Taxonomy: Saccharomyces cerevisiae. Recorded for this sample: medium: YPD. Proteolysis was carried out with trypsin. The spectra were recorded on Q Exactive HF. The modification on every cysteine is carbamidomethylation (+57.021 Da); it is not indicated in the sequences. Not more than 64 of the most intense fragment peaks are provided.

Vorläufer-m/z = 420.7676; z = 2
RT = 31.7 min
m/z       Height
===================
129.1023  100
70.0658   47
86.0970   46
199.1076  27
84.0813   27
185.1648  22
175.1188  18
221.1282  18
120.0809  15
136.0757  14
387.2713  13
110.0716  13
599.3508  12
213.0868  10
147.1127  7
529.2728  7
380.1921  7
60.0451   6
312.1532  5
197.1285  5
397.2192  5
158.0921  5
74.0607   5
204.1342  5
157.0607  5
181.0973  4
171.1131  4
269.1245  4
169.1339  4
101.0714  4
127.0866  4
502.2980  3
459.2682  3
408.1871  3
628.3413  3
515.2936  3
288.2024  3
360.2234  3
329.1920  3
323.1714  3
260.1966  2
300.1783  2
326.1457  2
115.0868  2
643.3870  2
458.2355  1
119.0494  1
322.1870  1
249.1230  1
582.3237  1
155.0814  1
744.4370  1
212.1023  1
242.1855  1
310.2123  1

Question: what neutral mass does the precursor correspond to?
Mass (neutral) 839.521 Da, computed as (m/z − 1.00728) × 2.

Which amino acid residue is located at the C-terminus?
Lysine [K].

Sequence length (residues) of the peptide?
Length: 7 residues.

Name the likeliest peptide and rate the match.
KLPQNLK
How sure: high
Other contenders: none close

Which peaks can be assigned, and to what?
mz,ion
147.1127,y(1)
260.1966,y(2)
502.2980,y(4)
599.3508,y(5)
300.1783,y(5)++
242.1855,b(2)
129.1023,y(1)-H2O
582.3237,y(5)-NH3
70.0658,imm P
84.0813,imm K-NH3
86.0970,imm L/I
101.0714,imm Q

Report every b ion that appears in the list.
b2.